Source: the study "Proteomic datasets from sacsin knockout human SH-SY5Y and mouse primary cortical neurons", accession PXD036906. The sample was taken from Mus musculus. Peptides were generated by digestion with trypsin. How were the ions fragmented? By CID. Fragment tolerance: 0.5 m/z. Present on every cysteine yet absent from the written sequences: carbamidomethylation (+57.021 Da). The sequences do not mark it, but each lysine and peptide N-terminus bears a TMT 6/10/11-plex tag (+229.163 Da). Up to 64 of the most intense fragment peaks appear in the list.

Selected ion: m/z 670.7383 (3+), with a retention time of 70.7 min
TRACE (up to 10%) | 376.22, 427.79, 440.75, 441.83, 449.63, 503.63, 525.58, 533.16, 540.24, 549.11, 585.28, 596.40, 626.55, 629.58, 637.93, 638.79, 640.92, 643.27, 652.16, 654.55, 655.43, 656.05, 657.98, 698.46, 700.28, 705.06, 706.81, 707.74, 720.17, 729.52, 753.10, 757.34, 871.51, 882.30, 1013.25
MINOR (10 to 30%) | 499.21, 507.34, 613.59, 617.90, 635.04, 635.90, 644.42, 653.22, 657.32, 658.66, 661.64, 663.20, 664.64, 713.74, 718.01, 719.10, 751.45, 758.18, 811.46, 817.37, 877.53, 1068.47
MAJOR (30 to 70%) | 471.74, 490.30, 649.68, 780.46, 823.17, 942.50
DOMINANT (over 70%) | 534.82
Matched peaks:
* 376.22 = y1 +K
* 758.18 = y5
* 942.50 = y7 +PS
* 471.74 = y7++
* 507.34 = y8++ +A
* 664.64 = y12++
* 811.46 = b7
* 499.21 = b9++ +SV
* 1068.47 = b10 +A
* 534.82 = b10++
* 643.27 = y4-H2O
* 644.42 = y4-NH3
* 490.30 = b9-H2O++
* 617.90 = b12-H2O++
* 751.45 = b15-H2O++
Suggested sequence: GLLVAGASVAPSPAVDK (very strong, 99%)
Elemental formula: C85[13C]8H158N20[15N]2O26 | Cleavages seen: 6 of 16 | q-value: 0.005 | Protein: Lysine-specific demethylase 5C (Kdm5c, P41230) | Location: 952-968 | Precursor neutral mass: 2009.193 Da